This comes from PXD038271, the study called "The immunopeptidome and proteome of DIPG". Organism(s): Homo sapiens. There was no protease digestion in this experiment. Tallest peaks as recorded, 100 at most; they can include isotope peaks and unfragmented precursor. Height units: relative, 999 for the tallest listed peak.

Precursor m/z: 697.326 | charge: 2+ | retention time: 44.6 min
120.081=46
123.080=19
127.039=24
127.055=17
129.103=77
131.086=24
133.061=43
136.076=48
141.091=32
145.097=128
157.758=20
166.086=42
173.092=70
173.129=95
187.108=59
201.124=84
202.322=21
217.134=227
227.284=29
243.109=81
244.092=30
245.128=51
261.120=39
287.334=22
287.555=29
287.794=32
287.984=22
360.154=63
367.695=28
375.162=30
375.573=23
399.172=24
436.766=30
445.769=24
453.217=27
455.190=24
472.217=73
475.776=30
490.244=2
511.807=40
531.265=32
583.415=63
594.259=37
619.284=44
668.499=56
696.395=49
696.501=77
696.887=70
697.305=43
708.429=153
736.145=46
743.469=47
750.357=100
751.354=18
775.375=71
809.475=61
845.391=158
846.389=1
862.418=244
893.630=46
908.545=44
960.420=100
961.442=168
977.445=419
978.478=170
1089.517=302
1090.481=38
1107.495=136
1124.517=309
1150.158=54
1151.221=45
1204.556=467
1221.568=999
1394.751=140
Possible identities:
  TAPFDSRFPNQN | secure, 99%
Molecular formula: C61H88N18O20 | Calculated monoisotopic mass: 1392.6422 Da | Bonds covered: 9 of 11 | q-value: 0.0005 | Source protein: Cytochrome c oxidase subunit 6B1 (COX6B1, P14854) | Location: 14-25 | Species: Homo sapiens
Ion assignments: 120.081 (immonium F) | 133.061 (y1) | 145.097 (a2) | 173.092 (b2) | 217.134 (int PF-CO) | 243.109 (y2-H2O) | 244.092 (y2-NH3) | 245.128 (int PF) | 261.120 (y2) | 360.154 (int PFD) | 375.162 (y3) | 453.217 (b8-NH3^2) | 455.190 (y4-NH3) | 472.217 (y4) | 750.357 (int PFDSRF) | 751.354 (int PFDSRF iso1) | 775.375 (b7) | 845.391 (y7-NH3) | 846.389 (y7-NH3 iso1) | 862.418 (y7) | 960.420 (y8-NH3) | 977.445 (y8) | 1107.495 (y9-NH3) | 1124.517 (y9) | 1221.568 (y10)